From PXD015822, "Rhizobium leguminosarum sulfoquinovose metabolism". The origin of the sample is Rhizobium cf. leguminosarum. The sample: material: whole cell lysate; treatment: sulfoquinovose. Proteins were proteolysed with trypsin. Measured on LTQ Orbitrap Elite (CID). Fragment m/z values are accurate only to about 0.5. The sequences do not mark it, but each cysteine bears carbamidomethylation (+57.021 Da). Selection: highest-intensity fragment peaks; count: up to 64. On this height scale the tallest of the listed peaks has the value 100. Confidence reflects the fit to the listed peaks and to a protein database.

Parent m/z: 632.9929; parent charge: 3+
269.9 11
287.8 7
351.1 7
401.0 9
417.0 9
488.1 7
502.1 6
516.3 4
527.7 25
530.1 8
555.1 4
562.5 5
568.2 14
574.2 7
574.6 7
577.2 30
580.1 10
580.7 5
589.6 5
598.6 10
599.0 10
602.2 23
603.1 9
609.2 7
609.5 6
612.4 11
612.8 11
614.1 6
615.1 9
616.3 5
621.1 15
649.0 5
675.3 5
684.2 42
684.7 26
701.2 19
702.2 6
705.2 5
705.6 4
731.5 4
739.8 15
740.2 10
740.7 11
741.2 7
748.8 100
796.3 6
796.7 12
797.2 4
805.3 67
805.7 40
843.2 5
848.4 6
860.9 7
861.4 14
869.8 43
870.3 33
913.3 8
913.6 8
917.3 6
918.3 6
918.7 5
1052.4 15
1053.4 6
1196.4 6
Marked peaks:
602.2 → y5
701.2 → y6
917.3 → y8
527.7 → y9++
577.2 → y10++
684.2 → y12++
748.8 → y13++
805.3 → y14++
869.8 → y15++
913.6 → y16++
401.0 → b4
530.1 → b5
1196.4 → b11
598.6 → b11++
705.6 → b13++
417.0 → y3 or y11-H2O+++
603.1 → y5 iso1
702.2 → y6 iso1
Peptide: ASELETLVHSEVNALER, probability 99%
Modifications: none | Monoisotopic mass: 1895.9589 Da | Precursor mass error: -1.1 ppm | Intensity explained: 49% | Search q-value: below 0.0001 | Observed mass: 1895.957 Da | Residues the ladder does not order: T6-L7, S10-E11, A14-R17